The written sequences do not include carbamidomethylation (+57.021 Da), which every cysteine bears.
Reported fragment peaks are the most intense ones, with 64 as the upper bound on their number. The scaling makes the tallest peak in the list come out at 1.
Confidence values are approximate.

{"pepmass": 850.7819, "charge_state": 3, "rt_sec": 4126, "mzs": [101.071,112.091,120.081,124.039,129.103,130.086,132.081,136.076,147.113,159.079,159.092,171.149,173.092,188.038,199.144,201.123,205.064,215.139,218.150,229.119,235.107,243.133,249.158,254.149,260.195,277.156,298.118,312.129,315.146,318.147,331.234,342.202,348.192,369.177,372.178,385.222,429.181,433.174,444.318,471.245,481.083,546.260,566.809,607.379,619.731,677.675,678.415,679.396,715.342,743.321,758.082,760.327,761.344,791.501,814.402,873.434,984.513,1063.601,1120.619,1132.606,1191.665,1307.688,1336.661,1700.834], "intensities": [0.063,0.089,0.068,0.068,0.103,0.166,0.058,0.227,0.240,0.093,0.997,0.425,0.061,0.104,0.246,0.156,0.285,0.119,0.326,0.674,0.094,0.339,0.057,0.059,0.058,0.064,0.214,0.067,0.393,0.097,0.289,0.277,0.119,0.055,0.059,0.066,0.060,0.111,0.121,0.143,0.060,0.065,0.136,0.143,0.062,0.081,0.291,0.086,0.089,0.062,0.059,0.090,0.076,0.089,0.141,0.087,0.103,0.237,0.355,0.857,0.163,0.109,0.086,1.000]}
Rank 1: VVWQTAELGM(+15.99)IDAGGGGTIAYIIAK 99%
Molecular formula: C115H184N28O35S
Measured neutral mass: 2549.324 Da
What each peak is:
101.07 → imm Q
129.10 → y1-H2O
130.09 → y1-NH3
136.08 → imm Y
147.11 → y1
159.09 → imm W
171.15 → a2
173.09 → int(TA)
199.14 → b2
201.12 → y2-NH3
205.06 → int(GM(+15.99))
215.14 → int(TI)
218.15 → y2
229.12 → int(ID)
235.11 → int(AY)
243.13 → int(EL)
249.16 → int(YI-CO)
277.16 → int(YI)
315.15 → int(WQ)
318.15 → int(LGM(+15.99))
331.23 → y3
348.19 → int(IAY)
385.22 → b3
433.17 → int(GM(+15.99)ID)
444.32 → y4
607.38 → y5
678.42 → y6
791.50 → y7
814.40 → b7
984.51 → b9
1063.60 → y11
1120.62 → y12
1191.67 → y13

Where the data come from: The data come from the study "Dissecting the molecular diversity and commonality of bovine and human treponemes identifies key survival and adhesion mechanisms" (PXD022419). Sample details: organism: Treponema pedis; material: cell pellet. The peptides come from proteins digested with trypsin. The data come from Q Exactive.